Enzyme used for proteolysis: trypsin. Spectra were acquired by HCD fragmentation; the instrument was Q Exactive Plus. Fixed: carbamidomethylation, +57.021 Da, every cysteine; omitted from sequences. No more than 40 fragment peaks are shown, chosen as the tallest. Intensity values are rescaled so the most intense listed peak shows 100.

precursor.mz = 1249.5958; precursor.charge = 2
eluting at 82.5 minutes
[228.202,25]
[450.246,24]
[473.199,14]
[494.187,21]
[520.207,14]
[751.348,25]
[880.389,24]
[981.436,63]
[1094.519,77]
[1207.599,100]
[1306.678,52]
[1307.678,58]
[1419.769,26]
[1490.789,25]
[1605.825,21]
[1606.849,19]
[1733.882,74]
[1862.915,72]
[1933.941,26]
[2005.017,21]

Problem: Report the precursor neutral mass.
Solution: 2497.177 Da, where the mass equals 2 times (m/z − 1.00728).

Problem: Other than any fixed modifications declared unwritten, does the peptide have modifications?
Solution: No, none to report.

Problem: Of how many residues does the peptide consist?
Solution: Peptide length = 23 residues.

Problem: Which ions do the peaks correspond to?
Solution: y3 = 450.25 | b5 = 494.19 | y5 = 751.35 | y6 = 880.39 | y7 = 981.44 | y8 = 1094.52 | y9 = 1207.60 | y10 = 1306.68 | y10 13C = 1307.68 | y11 = 1419.77 | y12 = 1490.79 | y13 = 1605.83 | y15 = 1733.88 | y16 = 1862.92 | b19 = 1933.94 | y18 = 2005.02

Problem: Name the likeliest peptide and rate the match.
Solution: SGAYDAAEGADALVILTEWDQFR
How sure: high
Lower-ranked matches: none in contention

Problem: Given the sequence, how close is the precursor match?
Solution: Computed m/z 1249.5953, giving +0.4 ppm error.

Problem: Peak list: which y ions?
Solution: y3, y5, y6, y7, y8, y9, y10, y11, y12, y13, y15, y16 and y18.

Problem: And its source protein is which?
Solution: UDP-glucose 6-dehydrogenase (CCNA_02464, A0A0H3C951), residues 372 to 394.